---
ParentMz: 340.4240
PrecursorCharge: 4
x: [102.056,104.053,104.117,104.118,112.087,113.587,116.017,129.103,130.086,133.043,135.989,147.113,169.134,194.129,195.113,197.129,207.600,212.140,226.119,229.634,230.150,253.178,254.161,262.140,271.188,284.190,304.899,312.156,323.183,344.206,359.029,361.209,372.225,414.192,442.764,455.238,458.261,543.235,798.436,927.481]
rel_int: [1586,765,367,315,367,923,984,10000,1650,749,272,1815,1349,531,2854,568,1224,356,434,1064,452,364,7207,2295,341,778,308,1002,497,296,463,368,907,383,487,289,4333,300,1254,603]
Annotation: 147.113 [y1 +K], 262.140 [y2 +D], 361.209 [y3 +V], 458.261 [y4 +P], 229.634 [y4^2+], 344.206 [y6^2+ +TK], 254.161 [b2 +RP], 414.192 [b3 +C[Carbamidomethyl]], 207.600 [b3^2+], 543.235 [b4 +E], 129.103 [y1-H2O], 130.086 [y1-NH3], 798.436 [y7-H2O], 927.481 [y8-H2O], 169.134 [PV-CO internal], 197.129 [PV internal], 212.140 [TK-H2O internal], 230.150 [TK internal], 312.156 [PVD internal], 102.056 [immonium E], 112.087 [immonium R-NH3], 133.043 [immonium C(cam)]
Peptide call: RPC[Carbamidomethyl]EETKPVDK (firm, 99%)
Share of listed intensity explained: 77%
Bonds covered: 8 of 10
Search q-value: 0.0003
From protein: E3 ubiquitin-protein ligase RBBP6 (Rbbp6, P97868)
Species: Mus musculus
Order taken from the database: R1-P2, T6-K7

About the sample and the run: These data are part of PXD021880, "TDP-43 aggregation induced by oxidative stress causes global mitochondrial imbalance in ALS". Organism of origin: Mus musculus. Protease used: trypsin. Analysis was carried out on Q Exactive HF. The peak lists were processed by MaxQuant, which moves fragments of known charge to their 1+ m/z.